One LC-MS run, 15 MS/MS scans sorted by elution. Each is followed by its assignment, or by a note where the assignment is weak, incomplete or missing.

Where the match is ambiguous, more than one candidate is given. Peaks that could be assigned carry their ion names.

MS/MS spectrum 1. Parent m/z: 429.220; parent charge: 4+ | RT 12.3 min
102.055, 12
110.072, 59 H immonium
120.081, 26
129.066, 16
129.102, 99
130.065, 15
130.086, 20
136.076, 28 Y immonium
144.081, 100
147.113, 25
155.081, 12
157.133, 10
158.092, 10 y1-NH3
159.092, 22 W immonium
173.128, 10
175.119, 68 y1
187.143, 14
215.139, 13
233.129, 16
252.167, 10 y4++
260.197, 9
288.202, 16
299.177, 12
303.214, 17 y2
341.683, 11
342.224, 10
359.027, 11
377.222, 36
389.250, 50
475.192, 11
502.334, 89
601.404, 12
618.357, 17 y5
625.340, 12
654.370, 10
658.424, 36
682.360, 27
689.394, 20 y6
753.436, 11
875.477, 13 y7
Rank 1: QQANHPYWADTVKR - very likely
Organism: Homo sapiens
Residues whose order the peaks leave open: Q1-Y7, T11-V12

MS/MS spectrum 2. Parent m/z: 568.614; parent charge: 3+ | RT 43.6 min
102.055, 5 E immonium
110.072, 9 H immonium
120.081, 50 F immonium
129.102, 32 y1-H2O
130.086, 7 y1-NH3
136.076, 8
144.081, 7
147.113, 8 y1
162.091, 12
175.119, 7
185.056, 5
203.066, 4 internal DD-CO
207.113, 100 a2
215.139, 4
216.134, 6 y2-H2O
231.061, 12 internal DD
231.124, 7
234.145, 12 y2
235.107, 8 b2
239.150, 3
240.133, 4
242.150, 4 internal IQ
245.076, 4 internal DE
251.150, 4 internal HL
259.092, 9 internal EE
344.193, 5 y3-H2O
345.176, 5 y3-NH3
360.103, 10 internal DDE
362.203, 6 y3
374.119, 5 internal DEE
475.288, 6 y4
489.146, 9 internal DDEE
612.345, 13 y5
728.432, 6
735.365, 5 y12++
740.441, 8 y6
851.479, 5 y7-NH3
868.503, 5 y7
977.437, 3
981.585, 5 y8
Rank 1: SFDDEEIQKHLQSK - near certain
Organism: Homo sapiens
Residues whose order the peaks leave open: S1-F2, D3-E6

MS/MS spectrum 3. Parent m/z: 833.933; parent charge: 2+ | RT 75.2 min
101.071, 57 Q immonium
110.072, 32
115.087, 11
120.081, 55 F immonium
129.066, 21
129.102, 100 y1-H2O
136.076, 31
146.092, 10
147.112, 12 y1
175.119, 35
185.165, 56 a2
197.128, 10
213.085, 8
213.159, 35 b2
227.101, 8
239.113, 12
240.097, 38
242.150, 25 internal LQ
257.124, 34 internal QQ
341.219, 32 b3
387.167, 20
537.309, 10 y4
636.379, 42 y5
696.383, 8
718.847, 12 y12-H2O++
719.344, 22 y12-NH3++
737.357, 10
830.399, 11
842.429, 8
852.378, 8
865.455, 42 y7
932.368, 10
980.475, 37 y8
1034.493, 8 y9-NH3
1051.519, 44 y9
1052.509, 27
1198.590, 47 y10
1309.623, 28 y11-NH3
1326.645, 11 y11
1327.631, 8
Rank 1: VLQQFADNDVSRFK - near certain
Organism: Homo sapiens
Residues whose order the peaks leave open: V1-L2, N8-D9, S11-F13

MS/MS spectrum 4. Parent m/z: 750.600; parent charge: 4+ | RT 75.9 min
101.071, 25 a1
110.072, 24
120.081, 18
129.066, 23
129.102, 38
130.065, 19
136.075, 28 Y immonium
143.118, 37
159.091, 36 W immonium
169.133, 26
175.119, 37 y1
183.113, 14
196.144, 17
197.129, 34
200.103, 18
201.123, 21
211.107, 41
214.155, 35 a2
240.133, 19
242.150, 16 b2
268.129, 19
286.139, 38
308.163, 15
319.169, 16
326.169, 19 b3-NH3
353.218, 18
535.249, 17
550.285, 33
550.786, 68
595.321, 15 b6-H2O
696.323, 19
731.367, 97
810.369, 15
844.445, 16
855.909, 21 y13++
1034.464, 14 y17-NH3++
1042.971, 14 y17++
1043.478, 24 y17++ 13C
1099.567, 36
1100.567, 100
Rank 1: QITAQAWDGTTDYQVEETSREREER picked at isotope +1 - toss-up

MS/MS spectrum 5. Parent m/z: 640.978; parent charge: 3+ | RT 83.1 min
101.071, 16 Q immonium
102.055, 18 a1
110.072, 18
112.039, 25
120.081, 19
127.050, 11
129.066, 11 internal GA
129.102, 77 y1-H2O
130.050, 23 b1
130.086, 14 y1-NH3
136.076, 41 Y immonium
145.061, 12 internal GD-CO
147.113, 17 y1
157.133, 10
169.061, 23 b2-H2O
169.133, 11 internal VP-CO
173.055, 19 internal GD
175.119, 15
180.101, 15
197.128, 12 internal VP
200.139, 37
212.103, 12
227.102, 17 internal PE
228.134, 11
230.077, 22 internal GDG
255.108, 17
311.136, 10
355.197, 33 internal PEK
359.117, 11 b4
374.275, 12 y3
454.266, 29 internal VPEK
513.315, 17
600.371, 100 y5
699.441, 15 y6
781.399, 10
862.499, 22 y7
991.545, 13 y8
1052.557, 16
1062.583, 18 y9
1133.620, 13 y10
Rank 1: (+42.01)-SGDGATEQAAEYVPEKVK - near certain
Organism: Homo sapiens
Residues whose order the peaks leave open: G2-G4, A5-Q8, P14-E15, K16-V17

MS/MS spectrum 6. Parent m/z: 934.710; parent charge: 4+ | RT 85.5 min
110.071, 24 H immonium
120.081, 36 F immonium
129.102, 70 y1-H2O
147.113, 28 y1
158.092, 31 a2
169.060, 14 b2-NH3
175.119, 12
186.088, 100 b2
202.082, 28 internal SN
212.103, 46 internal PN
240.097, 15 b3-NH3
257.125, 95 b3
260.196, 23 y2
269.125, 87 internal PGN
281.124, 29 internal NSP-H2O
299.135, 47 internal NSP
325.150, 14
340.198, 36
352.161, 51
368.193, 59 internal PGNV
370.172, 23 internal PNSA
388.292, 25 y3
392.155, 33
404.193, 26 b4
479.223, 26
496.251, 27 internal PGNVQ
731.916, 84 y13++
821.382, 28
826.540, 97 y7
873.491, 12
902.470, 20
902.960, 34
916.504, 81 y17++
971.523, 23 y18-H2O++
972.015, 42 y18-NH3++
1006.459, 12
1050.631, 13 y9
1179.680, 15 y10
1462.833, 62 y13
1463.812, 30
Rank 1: NAAFGQSGGAGSDSNSPGNVQPNSAPSVESHPVLEKLK picked at isotope +1 - very likely
Organism: Homo sapiens
Residues whose order the peaks leave open: N1-A2, G5-Q21, P22-A25, P26-V28, S30-H31, P32-E35

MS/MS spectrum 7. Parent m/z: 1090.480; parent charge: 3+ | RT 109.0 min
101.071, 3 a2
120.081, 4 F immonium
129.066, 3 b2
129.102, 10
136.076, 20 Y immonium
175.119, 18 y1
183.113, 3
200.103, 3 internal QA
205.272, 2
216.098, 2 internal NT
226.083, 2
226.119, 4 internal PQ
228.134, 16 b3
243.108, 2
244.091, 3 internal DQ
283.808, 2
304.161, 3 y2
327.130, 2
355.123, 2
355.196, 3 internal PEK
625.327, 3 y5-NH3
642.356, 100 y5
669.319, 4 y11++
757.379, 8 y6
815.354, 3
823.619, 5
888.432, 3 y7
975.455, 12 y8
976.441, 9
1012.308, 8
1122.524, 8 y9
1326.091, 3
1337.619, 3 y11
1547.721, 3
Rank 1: AGVYPEKDQAENEDGAQENTFSMDPQLER picked at isotope +1 - long shot or AGVYPEKDQAEN(+0.98)EDGAQENTFSMDPQLER - long shot or AGVYPEKDQAENEDGAQ(+0.98)ENTFSMDPQLER - long shot or AGVYPEKDQ(+0.98)AENEDGAQENTFSMDPQLER - long shot
Organism: Homo sapiens

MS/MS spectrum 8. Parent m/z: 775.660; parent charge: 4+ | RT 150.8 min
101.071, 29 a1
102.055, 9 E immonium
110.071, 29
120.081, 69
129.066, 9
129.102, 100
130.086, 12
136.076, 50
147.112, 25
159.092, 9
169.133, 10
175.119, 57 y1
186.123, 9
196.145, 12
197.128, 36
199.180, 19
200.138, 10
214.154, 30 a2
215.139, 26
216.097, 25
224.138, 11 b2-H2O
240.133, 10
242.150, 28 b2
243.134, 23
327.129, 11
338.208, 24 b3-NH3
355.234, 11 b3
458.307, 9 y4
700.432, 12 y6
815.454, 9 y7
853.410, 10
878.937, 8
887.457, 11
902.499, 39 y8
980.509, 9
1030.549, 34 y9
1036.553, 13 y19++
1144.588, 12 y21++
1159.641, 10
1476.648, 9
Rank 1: QLLLESQSQ(+0.98)LDAAKSEAQKQSDELALVR - toss-up or QLLLESQSQLDAAKSEAQ(+0.98)KQSDELALVR - long shot
The doubt is over which residue is modified.

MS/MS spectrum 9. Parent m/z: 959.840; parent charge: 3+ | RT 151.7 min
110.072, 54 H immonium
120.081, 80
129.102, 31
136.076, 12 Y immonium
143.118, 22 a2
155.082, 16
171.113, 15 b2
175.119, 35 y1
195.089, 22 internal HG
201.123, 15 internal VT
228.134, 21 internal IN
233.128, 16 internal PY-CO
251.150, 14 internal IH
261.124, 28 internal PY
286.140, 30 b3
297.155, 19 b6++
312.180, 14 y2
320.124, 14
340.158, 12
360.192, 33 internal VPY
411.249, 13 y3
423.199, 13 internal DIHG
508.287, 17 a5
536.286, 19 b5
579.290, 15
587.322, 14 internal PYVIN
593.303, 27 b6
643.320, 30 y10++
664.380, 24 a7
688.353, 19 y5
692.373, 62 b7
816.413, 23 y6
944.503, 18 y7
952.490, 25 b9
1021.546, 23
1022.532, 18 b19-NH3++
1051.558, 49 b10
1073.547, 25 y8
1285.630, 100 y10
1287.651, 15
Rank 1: GIDIHGVPYVINVTLPDEKQNYVHR picked at isotope +1 - very likely
Organism: Homo sapiens
Residues whose order the peaks leave open: G1-I2, I4-H5, P8-Y9, I11-L15, P16-D17, N21-Y22

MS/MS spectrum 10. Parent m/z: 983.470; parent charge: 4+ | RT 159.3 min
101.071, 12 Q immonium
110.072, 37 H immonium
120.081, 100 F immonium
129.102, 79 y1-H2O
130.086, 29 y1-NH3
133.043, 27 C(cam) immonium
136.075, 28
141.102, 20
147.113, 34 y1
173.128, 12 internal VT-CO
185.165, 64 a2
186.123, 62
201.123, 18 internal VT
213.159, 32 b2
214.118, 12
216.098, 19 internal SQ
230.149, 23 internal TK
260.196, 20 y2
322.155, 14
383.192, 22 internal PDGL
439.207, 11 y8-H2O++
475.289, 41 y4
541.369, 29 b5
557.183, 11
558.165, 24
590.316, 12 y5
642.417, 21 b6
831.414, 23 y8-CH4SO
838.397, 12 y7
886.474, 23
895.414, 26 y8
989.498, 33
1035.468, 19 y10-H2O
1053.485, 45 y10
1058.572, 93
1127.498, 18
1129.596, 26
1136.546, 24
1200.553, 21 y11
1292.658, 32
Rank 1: VLTKVTDETSGC(+57.02)SLTC(+57.02)AQFHPDGLIFGTGTM(+15.99)DSQIK - very likely
Organism: Homo sapiens
Residues whose order the peaks leave open: V1-L2, T3-V5, D7-I25, G27-T28, T30-M31, S33-Q34

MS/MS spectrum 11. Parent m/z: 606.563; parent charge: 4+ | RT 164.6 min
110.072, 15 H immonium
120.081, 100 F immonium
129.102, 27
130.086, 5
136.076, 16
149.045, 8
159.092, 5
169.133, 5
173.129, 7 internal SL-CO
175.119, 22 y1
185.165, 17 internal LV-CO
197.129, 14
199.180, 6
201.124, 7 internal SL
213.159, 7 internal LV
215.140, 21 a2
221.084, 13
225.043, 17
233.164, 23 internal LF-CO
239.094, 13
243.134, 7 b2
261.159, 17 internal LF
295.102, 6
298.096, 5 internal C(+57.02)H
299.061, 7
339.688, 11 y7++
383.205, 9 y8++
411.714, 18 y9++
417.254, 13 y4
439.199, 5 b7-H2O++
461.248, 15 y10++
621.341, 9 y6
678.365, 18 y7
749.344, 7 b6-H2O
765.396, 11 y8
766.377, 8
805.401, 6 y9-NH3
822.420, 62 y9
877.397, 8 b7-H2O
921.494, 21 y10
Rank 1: ELIC(+57.02)HNQFSLFLVGSGGFGGKR - very likely
Organism: Homo sapiens
Residues whose order the peaks leave open: E1-L2, I3-L12, G17-F18, G19-K21

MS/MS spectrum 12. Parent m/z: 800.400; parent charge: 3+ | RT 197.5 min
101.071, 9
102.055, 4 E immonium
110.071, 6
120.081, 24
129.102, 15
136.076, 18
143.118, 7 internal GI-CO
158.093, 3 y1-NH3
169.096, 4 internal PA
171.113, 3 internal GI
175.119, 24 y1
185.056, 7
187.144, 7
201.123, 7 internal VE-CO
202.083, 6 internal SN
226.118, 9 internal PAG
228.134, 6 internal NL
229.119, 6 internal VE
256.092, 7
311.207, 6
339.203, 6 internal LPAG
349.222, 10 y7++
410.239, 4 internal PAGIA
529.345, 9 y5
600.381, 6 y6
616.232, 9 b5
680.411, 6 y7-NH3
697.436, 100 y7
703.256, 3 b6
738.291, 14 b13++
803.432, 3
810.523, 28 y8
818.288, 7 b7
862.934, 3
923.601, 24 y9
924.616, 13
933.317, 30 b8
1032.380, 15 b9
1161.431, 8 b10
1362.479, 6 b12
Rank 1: DRDNDSDDVESNLLLPAGIALR picked at isotope +1 - very likely
Organism: Homo sapiens
Residues whose order the peaks leave open: D1-D5, S11-N12, G18-L21

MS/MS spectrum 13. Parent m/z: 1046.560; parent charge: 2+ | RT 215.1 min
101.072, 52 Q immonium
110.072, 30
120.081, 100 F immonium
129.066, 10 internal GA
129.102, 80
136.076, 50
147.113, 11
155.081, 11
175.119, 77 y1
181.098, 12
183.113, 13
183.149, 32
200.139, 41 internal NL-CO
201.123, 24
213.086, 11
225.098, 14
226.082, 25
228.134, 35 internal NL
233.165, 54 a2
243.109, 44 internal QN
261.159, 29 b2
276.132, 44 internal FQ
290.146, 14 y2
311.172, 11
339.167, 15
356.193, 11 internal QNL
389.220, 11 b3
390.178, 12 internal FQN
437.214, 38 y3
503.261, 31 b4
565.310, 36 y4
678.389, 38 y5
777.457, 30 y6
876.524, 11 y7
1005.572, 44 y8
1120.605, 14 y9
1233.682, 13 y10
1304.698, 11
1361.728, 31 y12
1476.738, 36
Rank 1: IFQNLN(+0.98)GALDEVVLKFDR - very likely
Organism: Homo sapiens
Residues whose order the peaks leave open: I1-F2, L5-N6, G7-A8

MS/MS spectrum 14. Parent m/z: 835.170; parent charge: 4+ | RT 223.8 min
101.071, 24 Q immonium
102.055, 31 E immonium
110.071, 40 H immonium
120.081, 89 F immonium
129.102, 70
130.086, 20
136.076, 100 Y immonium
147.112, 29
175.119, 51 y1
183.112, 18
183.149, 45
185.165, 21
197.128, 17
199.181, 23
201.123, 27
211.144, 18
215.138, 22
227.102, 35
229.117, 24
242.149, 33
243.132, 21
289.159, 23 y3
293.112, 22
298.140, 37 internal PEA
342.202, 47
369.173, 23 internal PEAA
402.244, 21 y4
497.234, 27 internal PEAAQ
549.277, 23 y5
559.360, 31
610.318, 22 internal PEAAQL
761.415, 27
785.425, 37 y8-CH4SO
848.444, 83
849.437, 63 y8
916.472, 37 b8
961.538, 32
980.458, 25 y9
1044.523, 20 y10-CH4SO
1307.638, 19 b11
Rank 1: HKGFAFVEYEVPEAAQLALEQMNSVM(+15.99)LGGR - very likely
Organism: Homo sapiens
Residues whose order the peaks leave open: H1-E8, Y9-V11, P12-Q21, N23-V25

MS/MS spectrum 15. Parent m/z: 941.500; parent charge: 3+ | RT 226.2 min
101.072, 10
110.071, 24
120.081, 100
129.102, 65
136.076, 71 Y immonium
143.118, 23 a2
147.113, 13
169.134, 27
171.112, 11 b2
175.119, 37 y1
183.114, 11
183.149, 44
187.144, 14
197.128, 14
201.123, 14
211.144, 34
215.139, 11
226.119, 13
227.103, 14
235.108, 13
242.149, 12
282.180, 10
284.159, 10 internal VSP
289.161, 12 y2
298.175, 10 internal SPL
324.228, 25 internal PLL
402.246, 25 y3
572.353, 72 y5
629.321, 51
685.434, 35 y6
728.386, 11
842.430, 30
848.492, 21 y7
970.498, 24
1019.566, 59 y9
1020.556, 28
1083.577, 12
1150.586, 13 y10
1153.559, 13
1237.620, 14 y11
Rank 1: AVSPLLLTTTNSSEGLSMGNYIGLINR picked at isotope +1 - very likely
Organism: Homo sapiens
Residues whose order the peaks leave open: A1-V2, S3-L16, G19-N20, G23-L24

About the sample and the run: The biological material was derived from Homo sapiens. The sample: material: fibroblast cells; treatment: interleukin 1-beta; extract: nuclear protein fraction; method: data-dependent LC-MS/MS, Q Exactive, label-free. Digestion of the proteins employed trypsin. Fragment ions were generated by HCD.